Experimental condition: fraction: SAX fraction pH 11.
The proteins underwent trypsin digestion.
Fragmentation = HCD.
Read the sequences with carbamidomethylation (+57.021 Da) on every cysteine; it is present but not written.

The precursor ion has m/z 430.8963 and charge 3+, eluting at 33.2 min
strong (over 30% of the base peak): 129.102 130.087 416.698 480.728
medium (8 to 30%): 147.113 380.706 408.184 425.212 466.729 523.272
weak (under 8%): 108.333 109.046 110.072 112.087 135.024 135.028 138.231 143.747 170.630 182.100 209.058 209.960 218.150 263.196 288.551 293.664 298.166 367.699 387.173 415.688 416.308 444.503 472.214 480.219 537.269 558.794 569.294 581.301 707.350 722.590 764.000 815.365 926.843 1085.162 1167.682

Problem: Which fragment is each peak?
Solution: 147.11 y1 | 218.15 y2 | 293.66 b4^2+ | 416.70 b6^2+ | 480.73 b7^2+ | 537.27 b8^2+ | 129.10 y1-18 | 130.09 y1-17 | 569.29 b4-17 | 815.37 b6-17 | 408.18 b6-17^2+ | 472.21 b7-17^2+ | 112.09 immonium R-17

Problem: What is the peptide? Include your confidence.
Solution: RWSRMDQLAK - almost certain